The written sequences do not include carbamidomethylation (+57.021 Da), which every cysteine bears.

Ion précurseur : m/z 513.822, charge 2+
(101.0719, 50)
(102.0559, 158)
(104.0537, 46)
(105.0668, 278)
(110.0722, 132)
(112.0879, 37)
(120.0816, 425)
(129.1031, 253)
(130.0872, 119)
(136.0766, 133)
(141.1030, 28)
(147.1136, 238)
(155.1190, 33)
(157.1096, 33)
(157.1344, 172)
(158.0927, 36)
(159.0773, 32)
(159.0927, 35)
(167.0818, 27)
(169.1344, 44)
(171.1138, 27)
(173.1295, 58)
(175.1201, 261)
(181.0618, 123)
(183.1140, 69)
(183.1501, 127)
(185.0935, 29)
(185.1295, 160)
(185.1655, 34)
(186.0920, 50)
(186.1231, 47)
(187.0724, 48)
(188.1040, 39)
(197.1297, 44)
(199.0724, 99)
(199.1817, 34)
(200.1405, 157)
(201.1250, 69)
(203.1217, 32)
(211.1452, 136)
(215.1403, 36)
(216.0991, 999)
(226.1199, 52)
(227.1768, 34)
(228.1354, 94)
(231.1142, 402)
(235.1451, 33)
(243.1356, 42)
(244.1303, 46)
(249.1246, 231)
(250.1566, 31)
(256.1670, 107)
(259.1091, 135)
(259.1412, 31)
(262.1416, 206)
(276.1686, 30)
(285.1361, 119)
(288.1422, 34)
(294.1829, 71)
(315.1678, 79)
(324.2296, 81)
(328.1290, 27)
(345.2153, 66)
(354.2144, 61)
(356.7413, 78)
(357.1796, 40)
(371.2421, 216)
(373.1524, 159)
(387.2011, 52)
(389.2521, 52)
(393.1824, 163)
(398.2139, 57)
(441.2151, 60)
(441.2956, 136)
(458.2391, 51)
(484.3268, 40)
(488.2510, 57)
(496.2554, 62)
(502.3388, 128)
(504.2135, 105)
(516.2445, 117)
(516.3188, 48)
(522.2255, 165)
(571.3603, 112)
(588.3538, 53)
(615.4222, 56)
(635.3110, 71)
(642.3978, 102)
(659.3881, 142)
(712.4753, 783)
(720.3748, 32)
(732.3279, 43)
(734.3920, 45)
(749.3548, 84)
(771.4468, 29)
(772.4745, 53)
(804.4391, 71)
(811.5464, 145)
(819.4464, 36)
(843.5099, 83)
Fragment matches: 101.0719 [imm Q], 112.0879 [imm R-NH3], 157.1096 [y1-H2O], 158.0927 [y1-NH3], 175.1201 [y1], 188.1040 [a2], 199.0724 [b2-NH3], 216.0991 [b2], 259.1412 [y2-NH3], 276.1686 [y2], 315.1678 [b3], 324.2296 [internal-PII], 356.7413 [y6^2], 371.2421 [y3-H2O], 389.2521 [y3], 484.3268 [y4-H2O], 502.3388 [y4], 615.4222 [y5], 712.4753 [y6], 811.5464 [y7]
Matches: {"SQVPIIITR": "99%"}
Modifications: none; Elemental formula: C46H83N13O13; Calculated monoisotopic mass: 1025.6233 Da; Intensity explained: 31%; Taxon: Candida albicans
Likely co-fragmented peptide: EFNIEMDK, charge 2, m/z 513.24; its peaks: 147.1136 [y1], 262.1416 [y2], 393.1824 [y3], 522.2255 [y4], 635.3110 [y5], 749.3548 [y6]

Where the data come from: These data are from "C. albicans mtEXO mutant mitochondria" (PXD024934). Sample: Candida albicans. Recorded for this sample: material: isolated mitochondria; extract: FASP trypsin digest. The peptides result from digestion with trypsin. The instrument was LTQ Orbitrap Elite, and the fragmentation method was HCD.